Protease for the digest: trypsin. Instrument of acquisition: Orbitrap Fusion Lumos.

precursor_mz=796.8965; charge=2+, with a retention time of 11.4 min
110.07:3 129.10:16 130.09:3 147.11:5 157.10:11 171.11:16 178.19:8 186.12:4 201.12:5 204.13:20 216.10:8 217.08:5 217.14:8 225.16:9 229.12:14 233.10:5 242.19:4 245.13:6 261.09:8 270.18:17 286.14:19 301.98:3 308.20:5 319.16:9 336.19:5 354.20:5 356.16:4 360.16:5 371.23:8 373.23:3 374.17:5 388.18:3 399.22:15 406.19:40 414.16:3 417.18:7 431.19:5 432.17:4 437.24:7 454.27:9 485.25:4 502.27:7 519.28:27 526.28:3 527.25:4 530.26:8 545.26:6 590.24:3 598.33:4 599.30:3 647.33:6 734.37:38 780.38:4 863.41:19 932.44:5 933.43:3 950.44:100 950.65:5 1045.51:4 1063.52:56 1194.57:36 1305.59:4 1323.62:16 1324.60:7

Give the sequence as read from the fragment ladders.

With m/z 796.8965 and charge 2+, the precursor has a neutral mass of 1591.778 Da.

From a start of water plus a proton (19.018), the y ions read from the C-terminal end:
y1 147.11: +128.09 = K
y2 204.13: +57.02 = G
y3 319.16: +115.03 = D
y4 406.19: +87.03 = S
y5 519.28: +113.09 = L/I
y6 647.33: +128.05 = Q
y7 734.37: +87.04 = S
y8 863.41: +129.04 = E
y9 950.44: +87.03 = S
y10 1063.52: +113.08 = L/I
y11 1194.57: +131.05 = M
Subtract the last y ion from the whole peptide (MH+): 398.22 = a gap, not read here

Take a proton (1.007) as the start and read the b series from the N-terminus:
b2 171.11: +170.10 = a gap consistent with A + V, or G + L/I
b3 270.18: +99.07 = V
b4 399.22: +129.04 = E
b5 530.26: +131.04 = M

These singly charged ions give only part of the sequence: [170.10]VEMLSESQLSDGK. Any L could be I.

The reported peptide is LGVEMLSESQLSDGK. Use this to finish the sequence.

Gap 170.10 -> LG (170.106)
The whole peptide comes to 1591.776 Da, against 1591.778 measured.

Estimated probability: 99%
Peak assignments: y1 147.11, y2 204.13, y3 319.16, y4 406.19, y5 519.28, y6 647.33, y7 734.37, y8 863.41, y9 950.44, y10 1063.52, y11 1194.57, b2 171.11, b3 270.18, b4 399.22, b5 530.26, y1-H2O 129.10, y1-NH3 130.09, y2-H2O 186.12, y4-H2O 388.18, y10-H2O 1045.51, y12-H2O 1305.59, a3 242.19, a4 371.23, a5 502.27, internal GV 157.10, internal LS 201.12, internal SQ 216.10, internal SE 217.08, internal ML-CO 217.14, internal VE 229.12, internal EM-CO 233.10, internal ML 245.13, internal EM 261.09, internal GVE 286.14, internal EML-H2O 356.16, internal VEM 360.16, internal EML 374.17, internal GVEM 417.18, internal SESQ 432.17